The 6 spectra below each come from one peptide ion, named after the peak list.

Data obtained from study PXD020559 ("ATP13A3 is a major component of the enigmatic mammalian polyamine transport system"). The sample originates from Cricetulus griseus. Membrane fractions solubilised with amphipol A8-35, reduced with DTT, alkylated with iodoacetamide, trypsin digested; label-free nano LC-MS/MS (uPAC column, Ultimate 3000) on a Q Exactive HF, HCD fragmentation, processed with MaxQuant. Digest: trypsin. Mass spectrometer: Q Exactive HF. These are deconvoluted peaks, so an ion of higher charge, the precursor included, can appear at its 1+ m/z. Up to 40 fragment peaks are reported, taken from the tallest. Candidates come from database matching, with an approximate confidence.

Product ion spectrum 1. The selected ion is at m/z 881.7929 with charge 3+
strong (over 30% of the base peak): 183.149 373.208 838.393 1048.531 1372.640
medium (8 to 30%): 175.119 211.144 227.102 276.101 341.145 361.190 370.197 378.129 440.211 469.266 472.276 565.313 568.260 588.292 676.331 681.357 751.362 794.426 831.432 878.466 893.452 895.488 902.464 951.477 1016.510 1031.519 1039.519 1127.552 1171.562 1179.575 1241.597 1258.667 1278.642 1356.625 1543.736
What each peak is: 373.208 is y3 +PEK; 588.292 is y5 +SQ; 751.362 is y6 +Y; 838.393 is y7 +S; 951.477 is y8 +I; 1048.531 is y9 +P; 1258.667 is y11 +PL; 895.488 is b8; 878.466 is b8-NH3; 341.145 is PEN internal; 378.129 is FDD internal; 440.211 is PENV internal; 676.331 is PISYSQ internal; 681.357 is PENVQI internal
First choice: ITPENVQIIFDDPLPISYSQPEK
P(correct): 0.90

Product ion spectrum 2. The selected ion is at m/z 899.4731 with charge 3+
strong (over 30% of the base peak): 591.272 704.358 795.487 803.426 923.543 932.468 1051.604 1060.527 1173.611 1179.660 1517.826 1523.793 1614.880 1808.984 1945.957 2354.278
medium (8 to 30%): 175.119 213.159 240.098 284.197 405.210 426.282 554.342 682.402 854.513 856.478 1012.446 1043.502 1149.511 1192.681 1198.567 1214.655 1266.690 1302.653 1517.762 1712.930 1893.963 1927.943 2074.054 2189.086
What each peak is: 175.119 is y1 +R; 405.210 is y3 +TE; 591.272 is y5 +GE; 704.358 is y6 +L; 803.426 is y7 +V; 932.468 is y8 +E; 1060.527 is y9 +Q; 1173.611 is y10 +L; 1302.653 is y11 +E; 426.282 is b4; 554.342 is b5 +Q; 682.402 is b6 +Q; 795.487 is b7 +L; 923.543 is b8 +Q; 1051.604 is b9 +Q; 1179.660 is b10 +Q; 1266.690 is b11 +S; 1523.793 is b13 +QE; 1893.963 is b16 +LQE; 1043.502 is y9-NH3; 213.159 is VL internal
First choice: RGVLQQLQQQSQELQEVLGETER
P(correct): 0.99

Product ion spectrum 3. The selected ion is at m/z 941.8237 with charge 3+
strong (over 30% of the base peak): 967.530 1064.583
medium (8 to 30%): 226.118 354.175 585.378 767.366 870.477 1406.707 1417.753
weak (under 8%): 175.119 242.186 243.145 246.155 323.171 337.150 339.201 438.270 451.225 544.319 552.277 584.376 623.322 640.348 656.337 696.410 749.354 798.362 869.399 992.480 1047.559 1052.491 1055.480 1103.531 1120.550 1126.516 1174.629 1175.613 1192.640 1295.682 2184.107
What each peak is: 175.119 is y1 +R; 246.155 is y2 +A; 544.319 is y5 +QAV; 870.477 is y8 +PTQ; 967.530 is y9 +P; 1064.583 is y10 +P; 1192.640 is y11 +Q; 1417.753 is y13 +PQ; 2184.107 is y20; 640.348 is b5; 1406.707 is b12; 1047.559 is y10-NH3; 1174.629 is y11-H2O; 1175.613 is y11-NH3; 623.322 is b5-NH3; 226.118 is PQ internal; 242.186 is LK internal; 323.171 is PQP internal; 354.175 is PQQ internal; 552.277 is PPQQT internal
First choice: [Acetyl]-MLKPQPPQQTSQPQQPPPTQQAVAR
P(correct): 0.90

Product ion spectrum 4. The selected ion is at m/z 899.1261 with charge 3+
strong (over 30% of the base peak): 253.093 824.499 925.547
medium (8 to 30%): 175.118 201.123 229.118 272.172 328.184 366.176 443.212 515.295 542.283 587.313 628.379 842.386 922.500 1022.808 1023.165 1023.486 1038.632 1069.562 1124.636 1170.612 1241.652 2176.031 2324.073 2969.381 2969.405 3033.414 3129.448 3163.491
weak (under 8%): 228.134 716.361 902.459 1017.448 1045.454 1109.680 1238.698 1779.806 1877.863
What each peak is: 175.118 is y1 +R; 272.172 is y2 +P; 515.295 is y5 +GSV; 628.379 is y6 +L; 824.499 is y8 +PV; 925.547 is y9 +T; 1038.632 is y10 +L; 1109.680 is y11 +A; 1238.698 is y12 +E; 229.118 is b2 +DL; 328.184 is b3 +V; 443.212 is b4 +D; 542.283 is b5 +V; 201.123 is a2
First choice: DLVDVASGVDEDELEALTPVLGSVPR
P(correct): 0.99

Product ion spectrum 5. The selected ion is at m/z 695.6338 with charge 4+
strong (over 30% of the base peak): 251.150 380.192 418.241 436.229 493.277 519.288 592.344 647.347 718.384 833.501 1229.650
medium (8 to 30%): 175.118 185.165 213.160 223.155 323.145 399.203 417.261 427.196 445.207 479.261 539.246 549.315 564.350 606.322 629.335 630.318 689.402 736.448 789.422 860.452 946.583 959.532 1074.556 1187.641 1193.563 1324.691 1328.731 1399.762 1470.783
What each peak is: 175.118 is y1 +R; 418.241 is y4 +GVS; 519.288 is y5 +T; 647.347 is y6 +Q; 718.384 is y7 +A; 789.422 is y8 +A; 860.452 is y9 +A; 959.532 is y10 +V; 1074.556 is y11 +D; 1187.641 is y12 +I; 1324.691 is y13 +H; 251.150 is b2 +LH; 380.192 is b3 +E; 493.277 is b4 +L; 592.344 is b5 +V; 689.402 is b6 +P; 1229.650 is b11; 629.335 is y6-H2O; 630.318 is y6-NH3; 606.322 is b11-H2O^2; 223.155 is a2; 564.350 is a5; 185.165 is LV-CO internal; 213.160 is LV internal; 479.261 is HELV internal; 539.246 is PPQTD internal
First choice: LHELVPPQTDVLLHIDVAAAQTGVSR
P(correct): 0.99

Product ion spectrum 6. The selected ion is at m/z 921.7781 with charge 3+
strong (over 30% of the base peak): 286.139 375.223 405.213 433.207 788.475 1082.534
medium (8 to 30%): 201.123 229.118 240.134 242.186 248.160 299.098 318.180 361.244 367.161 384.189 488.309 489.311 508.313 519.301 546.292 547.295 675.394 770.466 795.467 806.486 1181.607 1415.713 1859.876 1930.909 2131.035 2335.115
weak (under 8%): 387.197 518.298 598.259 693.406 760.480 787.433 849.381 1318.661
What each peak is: 248.160 is y2 +TK; 361.244 is y3 +I; 508.313 is y4 +F; 795.467 is y7 +SSI; 1082.534 is y10 +GDD; 1181.607 is y11 +V; 1318.661 is y12 +H; 1415.713 is y13 +P; 1859.876 is y18; 1930.909 is y19 +A; 2131.035 is y21 +SI; 2335.115 is y23 +GF; 299.098 is b4-NH3; 318.180 is LGF internal; 405.213 is LGFS internal
First choice: GNSGLGFSIAGGTDNPHVGDDSSIFITK
P(correct): 0.90